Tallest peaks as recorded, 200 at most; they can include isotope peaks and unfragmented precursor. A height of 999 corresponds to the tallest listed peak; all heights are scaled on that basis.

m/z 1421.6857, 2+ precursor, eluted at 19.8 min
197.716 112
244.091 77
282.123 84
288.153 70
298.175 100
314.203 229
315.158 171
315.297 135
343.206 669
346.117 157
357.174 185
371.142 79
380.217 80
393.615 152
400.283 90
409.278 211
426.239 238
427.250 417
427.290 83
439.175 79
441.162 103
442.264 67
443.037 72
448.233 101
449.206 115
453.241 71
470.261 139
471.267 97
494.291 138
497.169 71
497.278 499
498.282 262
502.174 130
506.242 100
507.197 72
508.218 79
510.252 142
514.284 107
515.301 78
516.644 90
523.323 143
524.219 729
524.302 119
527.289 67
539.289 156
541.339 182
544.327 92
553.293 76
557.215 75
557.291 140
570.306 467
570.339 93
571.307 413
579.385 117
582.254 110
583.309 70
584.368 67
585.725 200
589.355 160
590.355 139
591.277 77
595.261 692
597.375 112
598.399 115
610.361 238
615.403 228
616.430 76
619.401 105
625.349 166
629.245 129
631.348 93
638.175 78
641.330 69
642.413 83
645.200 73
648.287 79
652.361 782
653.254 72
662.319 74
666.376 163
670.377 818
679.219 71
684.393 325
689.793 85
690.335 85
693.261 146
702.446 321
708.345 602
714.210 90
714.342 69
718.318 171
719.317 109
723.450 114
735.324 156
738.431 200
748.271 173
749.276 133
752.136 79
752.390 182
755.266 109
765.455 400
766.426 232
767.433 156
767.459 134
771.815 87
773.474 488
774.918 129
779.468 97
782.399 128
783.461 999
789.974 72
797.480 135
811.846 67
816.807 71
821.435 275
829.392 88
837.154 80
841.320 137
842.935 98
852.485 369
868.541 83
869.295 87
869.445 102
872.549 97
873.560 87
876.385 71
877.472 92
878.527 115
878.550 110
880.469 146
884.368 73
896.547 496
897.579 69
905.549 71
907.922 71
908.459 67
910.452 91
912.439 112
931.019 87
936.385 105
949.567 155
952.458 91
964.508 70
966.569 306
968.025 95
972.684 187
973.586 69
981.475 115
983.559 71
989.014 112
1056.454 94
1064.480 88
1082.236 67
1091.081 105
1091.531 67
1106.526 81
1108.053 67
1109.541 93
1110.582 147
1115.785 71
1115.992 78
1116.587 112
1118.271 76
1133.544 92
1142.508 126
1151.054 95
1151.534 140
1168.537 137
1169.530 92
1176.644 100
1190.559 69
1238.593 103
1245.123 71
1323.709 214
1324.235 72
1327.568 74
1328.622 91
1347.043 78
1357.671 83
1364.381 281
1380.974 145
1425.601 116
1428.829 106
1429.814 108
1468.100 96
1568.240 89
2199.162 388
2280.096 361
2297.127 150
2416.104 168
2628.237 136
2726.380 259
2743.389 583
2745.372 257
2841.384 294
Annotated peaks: 343.206 [y3] | 524.219 [y4] | 595.261 [y5] | 708.345 [y6] | 821.435 [y7] | 908.459 [y8] | 1109.541 [y10] | 1238.593 [y11] | 314.203 [b3] | 427.290 [b4] | 541.339 [b5] | 670.377 [b6] | 783.461 [b7] | 896.547 [b8] | 983.559 [b9] | 426.239 [y4-H3PO4] | 507.197 [y4-NH3] | 497.278 [y5-H3PO4] | 610.361 [y6-H3PO4] | 690.335 [y6-H2O] | 723.450 [y7-H3PO4] | 1091.531 [y10-H2O] | 1142.508 [y20-NH3++] | 409.278 [b4-H2O] | 523.323 [b5-H2O] | 524.302 [b5-NH3] | 652.361 [b6-H2O] | 765.455 [b7-H2O] | 766.426 [b7-NH3] | 878.527 [b8-H2O] | 966.569 [b9-NH3] | 1176.644 [b11-H2O] | 2841.384 [prec] | 298.175 [internal ISP] | 442.264 [internal LTIN] | 470.261 [internal INEL] | 498.282 [y5-H3PO4 isotope] | 767.433 [b7-NH3 isotope]
Call: VLTINELISPNLDT(+79.97)ESNSLLAT(+79.97)PAR via the M+1 peak (moderate, 70%) or VLTINELIS(+79.97)PNLDTESNSLLAT(+79.97)PAR via the M+1 peak (very weak, 5%) or VLTINELISPNLDTES(+79.97)NSLLAT(+79.97)PAR via the M+1 peak (very weak, 5%)
From protein: Protein SRL3 (SRL3, P36167); Location: 19-43; Organism: Saccharomyces cerevisiae; Observed mass: 2841.357 Da (M+1 peak)

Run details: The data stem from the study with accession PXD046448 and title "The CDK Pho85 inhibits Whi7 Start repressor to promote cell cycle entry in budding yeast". The sample was sourced from Saccharomyces cerevisiae. Anti-HA immunoprecipitation of Whi7-HA, SP3 cleanup, trypsin digestion, TiO2 phosphopeptide enrichment, Evosep One LC, timsTOF Flex ddaPASEF positive mode. The sample: genotype: pho85 deletion; method: TiO2 phospho enrichment, timsTOF Flex ddaPASEF. Peptides were generated by digestion with trypsin.